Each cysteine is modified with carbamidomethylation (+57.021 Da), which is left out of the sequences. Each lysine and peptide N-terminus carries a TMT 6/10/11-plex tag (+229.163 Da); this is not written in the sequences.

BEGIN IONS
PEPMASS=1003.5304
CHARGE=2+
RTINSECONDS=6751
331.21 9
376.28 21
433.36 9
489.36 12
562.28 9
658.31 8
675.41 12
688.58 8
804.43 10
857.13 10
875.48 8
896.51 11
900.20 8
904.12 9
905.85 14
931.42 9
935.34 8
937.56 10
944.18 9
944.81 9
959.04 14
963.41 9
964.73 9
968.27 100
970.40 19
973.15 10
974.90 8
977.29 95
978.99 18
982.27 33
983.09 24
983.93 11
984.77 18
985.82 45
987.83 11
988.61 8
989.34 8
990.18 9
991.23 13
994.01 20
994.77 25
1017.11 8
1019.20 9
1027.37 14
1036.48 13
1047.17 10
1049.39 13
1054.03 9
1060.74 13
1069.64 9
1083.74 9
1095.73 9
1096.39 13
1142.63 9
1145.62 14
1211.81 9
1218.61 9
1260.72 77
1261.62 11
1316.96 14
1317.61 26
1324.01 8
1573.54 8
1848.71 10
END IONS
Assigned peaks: {"y1": 376.28, "y2": 433.36, "y3": 562.28, "y4": 675.41, "y5": 804.43, "y6": 935.34, "y7": 1036.48, "b1": 331.21, "b6": 970.40, "b11": 1573.54, "y4-NH3": 658.31, "prec-H2O++": 994.77}
Top candidate: TYFSELTMELEGK
How sure: 0.99
Theoretical neutral mass: 2005.0484 Da
Precursor mass error: -1.1 ppm
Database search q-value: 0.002
Organism: Mus musculus
Order not shown by the fragments: Y2-L6

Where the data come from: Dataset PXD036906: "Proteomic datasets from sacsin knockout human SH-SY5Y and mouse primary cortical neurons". Organism of origin: Mus musculus. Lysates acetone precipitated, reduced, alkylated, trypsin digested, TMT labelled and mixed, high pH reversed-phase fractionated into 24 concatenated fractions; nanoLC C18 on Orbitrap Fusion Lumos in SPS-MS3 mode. The digesting enzyme was trypsin. The experiment used CID for fragmentation. Expect fragment mass errors of up to 0.5 m/z.